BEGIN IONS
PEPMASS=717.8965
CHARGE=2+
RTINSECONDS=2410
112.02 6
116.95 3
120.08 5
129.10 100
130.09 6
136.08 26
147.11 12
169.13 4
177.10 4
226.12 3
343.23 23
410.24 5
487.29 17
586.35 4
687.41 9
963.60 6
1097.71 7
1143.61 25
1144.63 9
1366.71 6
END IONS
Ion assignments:
| m/z | ion |
|---|---|
| 129.10 | y1-18 |
| 136.08 | imm(Y) |
| 1143.61 | y11 |
| 343.23 | y3 |
| 487.29 | y5 |
| 147.11 | y1 |
| 687.41 | y7 |
| 130.09 | y1-17 |
| 586.35 | y6 |
Likeliest peptide: YKDDLLTVGSPVK
Estimated probability: 99%
Mods: none | Cleavages seen: 6 of 12 | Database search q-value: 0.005 | From protein: HTH OST-type domain-containing protein (TPE_2335, S6A919) | Location: 273-285 | Order taken from the database: Y1-K2, D3-L6, G9-S10, P11-V12

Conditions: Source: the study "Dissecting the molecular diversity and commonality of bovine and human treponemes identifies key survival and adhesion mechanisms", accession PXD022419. The protease here was trypsin. Spectra were acquired on Q Exactive.